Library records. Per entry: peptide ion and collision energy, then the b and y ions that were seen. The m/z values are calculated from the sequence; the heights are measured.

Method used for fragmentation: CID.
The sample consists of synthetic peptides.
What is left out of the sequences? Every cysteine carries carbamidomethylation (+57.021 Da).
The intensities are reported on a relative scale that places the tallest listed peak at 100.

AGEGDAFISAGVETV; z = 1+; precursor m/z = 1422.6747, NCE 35
430.157:5.0 b5
501.194:3.0 b6
504.266:4.0 y5
575.304:9.0 y6
648.262:13.0 b7
662.336:30.0 y7
761.346:64.0 b8
775.420:29.0 y8
848.378:28.0 b9
919.416:42.0 b10
922.488:18.0 y9
976.437:27.0 b11
993.525:13.0 y10
1075.505:100.0 b12
1108.552:2.0 y11
1165.573:8.0 y12
1204.548:93.0 b13
1294.616:6.0 y13
1305.596:92.0 b14
1351.638:2.0 y14

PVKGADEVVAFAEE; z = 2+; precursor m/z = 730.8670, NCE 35
277.103:12.0 y2
325.223:5.0 b3
348.140:27.0 y3
349.179:2.0 b7²⁺
453.282:3.0 b5
483.766:7.0 b10²⁺
495.209:27.0 y4
557.301:13.0 b11²⁺
566.246:38.0 y5
568.309:13.0 b6
592.819:11.0 b12²⁺
657.340:75.0 b13²⁺
665.314:29.0 y6
697.352:15.0 b7
764.383:6.0 y7
796.420:47.0 b8
893.425:5.0 y8
895.488:100.0 b9
966.525:78.0 b10
1008.452:2.0 y9
1113.594:86.0 b11
1136.511:4.0 y11
1184.631:60.0 b12
1264.606:6.0 y12
1313.674:5.0 b13

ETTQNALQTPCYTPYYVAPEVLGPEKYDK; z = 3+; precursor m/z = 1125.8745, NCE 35
637.835:10.0 y11²⁺
645.284:2.9 b6
673.354:7.1 y12²⁺
722.888:4.3 y13²⁺
758.368:4.3 b7
779.393:1.4 y6
804.419:2.9 y14²⁺
836.415:7.1 y7
886.427:7.1 b8
934.477:24.3 y16²⁺
949.499:4.3 y8
985.001:11.4 y17²⁺
987.474:11.4 b9
1048.567:2.9 y9
1066.533:2.9 y18²⁺
1146.548:4.3 y19²⁺
1195.075:57.1 y20²⁺
1245.599:100.0 y21²⁺
1274.663:8.6 y11
1309.628:31.4 y22²⁺
1345.700:5.7 y12
1366.170:40.0 y23²⁺
1401.688:15.7 y24²⁺
1458.710:15.7 y25²⁺
1508.669:2.9 b13
1867.948:1.4 y16

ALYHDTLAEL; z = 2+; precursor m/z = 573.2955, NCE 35
261.145:10.0 y2
332.182:7.0 y3
407.708:1.0 b7²⁺
443.227:13.0 b8²⁺
445.266:2.0 y4
481.235:1.0 y8²⁺
485.251:8.0 b4
507.748:100.0 b9²⁺
537.777:3.0 y9²⁺
546.313:11.0 y5
600.278:1.0 b5
661.340:1.0 y6
701.325:6.0 b6
798.399:1.0 y7
814.409:29.0 b7
885.446:59.0 b8
961.463:3.0 y8
1014.489:39.0 b9

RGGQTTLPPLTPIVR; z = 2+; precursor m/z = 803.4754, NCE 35
274.187:2.4 y2
454.751:4.9 b9²⁺
484.324:14.6 y4
500.258:2.4 b5
561.817:7.3 b11²⁺
585.372:7.3 y5
601.305:17.1 b6
610.343:7.3 b12²⁺
666.885:4.9 b13²⁺
668.403:4.9 y12²⁺
696.914:41.5 y13²⁺
698.456:4.9 y6
714.389:68.3 b7
716.420:2.4 b14²⁺
795.509:100.0 y7
892.561:82.9 y8
1005.646:19.5 y9
1021.579:19.5 b10
1106.693:17.1 y10
1122.627:56.1 b11
1207.741:7.3 y11
1332.763:12.2 b13
1335.799:2.4 y12
1392.821:4.9 y13
1431.832:34.2 b14
1449.842:17.1 y14

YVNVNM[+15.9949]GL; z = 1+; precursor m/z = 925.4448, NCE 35
336.159:10.0 y3
377.182:16.0 b3
450.202:90.0 y4
476.250:19.0 b4
549.270:21.0 y5
590.293:29.0 b5
663.313:98.0 y6
737.329:100.0 b6
762.381:3.0 y7
794.350:32.0 b7

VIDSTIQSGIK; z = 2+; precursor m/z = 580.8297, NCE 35
213.160:20.0 b2
260.197:1.0 y2
317.218:3.0 y3
328.187:12.0 b3
404.250:14.0 y4
415.219:4.0 b4
474.753:2.0 y9²⁺
516.266:10.0 b5
531.295:4.0 y10²⁺
532.309:20.0 y5
629.350:6.0 b6
645.393:25.0 y6
746.441:12.0 y7
757.409:6.0 b7
833.473:18.0 y8
844.441:2.0 b8
901.463:2.0 b9
948.500:100.0 y9
1014.547:8.0 b10
1061.584:2.0 y10

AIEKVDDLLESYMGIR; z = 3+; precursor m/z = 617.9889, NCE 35
288.203:17.9 y2
320.168:3.6 y5²⁺
328.684:3.6 b6²⁺
345.224:75.0 y3
363.684:7.1 y6²⁺
428.205:21.4 y7²⁺
442.266:7.1 b4
442.740:17.9 b8²⁺
476.265:100.0 y4
484.747:28.6 y8²⁺
499.282:46.4 b9²⁺
541.334:14.3 b5
563.803:75.0 b10²⁺
598.803:25.0 y10²⁺
607.319:42.8 b11²⁺
639.328:46.4 y5
656.361:7.1 b6
688.851:28.6 b12²⁺
705.850:14.3 y12²⁺
726.360:78.6 y6
754.371:57.1 b13²⁺
769.898:7.1 y13²⁺
771.388:3.6 b7
782.882:53.6 b14²⁺
834.419:10.7 y14²⁺
839.424:42.8 b15²⁺
855.403:60.7 y7
884.472:75.0 b8
968.487:3.6 y8
997.556:28.6 b9
1126.599:7.1 b10